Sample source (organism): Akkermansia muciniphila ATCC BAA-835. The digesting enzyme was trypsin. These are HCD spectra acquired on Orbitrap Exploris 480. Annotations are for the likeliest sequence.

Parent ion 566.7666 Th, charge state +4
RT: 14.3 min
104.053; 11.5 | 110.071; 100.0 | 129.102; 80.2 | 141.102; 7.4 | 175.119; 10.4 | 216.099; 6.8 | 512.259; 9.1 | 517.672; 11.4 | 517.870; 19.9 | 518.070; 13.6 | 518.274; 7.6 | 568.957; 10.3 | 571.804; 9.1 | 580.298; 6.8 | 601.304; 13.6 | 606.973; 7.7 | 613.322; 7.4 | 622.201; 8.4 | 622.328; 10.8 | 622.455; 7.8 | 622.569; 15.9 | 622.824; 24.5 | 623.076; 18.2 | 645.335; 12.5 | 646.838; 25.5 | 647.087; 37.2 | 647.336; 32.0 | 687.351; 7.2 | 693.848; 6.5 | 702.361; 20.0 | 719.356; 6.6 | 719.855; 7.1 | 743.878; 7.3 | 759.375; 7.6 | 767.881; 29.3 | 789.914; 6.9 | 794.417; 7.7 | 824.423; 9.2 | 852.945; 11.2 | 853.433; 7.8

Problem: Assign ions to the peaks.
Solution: [(175.119, "y1 +R"), (571.804, "y9(2+)"), (645.335, "y10(2+) +F"), (702.361, "y11(2+) +N"), (767.881, "y12(2+) +M"), (512.259, "y12(3+)"), (824.423, "y13(2+) +L"), (852.945, "y14(2+) +G"), (568.957, "y14(3+)"), (606.973, "y15(3+) +N"), (216.099, "b2 +TN"), (693.848, "y11-NH3(2+)"), (759.375, "y12-NH3(2+)"), (104.053, "imm. M"), (110.071, "imm. H")]

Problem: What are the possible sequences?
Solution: TNDDNGLMNFSKKESDRHR
Probability correct: 0.99